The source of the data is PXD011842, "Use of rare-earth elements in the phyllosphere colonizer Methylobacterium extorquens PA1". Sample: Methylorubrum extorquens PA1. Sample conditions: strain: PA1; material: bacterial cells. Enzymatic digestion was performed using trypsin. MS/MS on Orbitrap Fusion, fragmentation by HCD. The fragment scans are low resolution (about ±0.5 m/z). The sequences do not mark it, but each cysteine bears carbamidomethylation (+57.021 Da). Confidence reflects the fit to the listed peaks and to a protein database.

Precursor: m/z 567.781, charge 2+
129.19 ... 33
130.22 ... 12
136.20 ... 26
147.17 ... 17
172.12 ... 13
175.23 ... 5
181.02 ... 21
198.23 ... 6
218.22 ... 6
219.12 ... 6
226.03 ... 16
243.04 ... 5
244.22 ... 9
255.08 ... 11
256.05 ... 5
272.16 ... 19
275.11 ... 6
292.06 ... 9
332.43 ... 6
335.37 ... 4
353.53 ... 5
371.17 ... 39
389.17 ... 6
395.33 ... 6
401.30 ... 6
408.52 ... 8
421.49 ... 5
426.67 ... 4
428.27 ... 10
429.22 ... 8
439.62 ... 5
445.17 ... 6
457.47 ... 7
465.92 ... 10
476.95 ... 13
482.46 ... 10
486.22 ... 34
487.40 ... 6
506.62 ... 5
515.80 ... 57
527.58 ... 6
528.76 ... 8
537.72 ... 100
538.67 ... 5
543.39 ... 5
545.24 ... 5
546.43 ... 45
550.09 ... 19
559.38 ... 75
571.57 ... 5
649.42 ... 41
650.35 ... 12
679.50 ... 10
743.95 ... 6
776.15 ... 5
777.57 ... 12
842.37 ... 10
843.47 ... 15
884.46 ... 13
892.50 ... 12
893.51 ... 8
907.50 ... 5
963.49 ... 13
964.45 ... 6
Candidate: [Carbamyl]-QADKYDVPR
Match confidence: good, 90%
Modified residues: carbamylation on the N-terminus
Formula: C48H75N15O17
Matched intensity: 31%
Bonds covered: 7 of 8
From protein: Elongation factor G (fusA, A9W4P8)
Residues: 122-130
Fragment assignments: 649.42 y5; 371.17 y3; 486.22 y4 or b4; 136.20 imm. Y; 272.16 y2; 226.03 b2-NH3; 963.49 y8; 172.12 b1; 892.50 y7; 650.35 y5 isotope; 777.57 y6; 255.08 y2-NH3; 482.46 y8++; 893.51 y7 isotope; 964.45 y8 isotope; 243.04 b2; 175.23 y1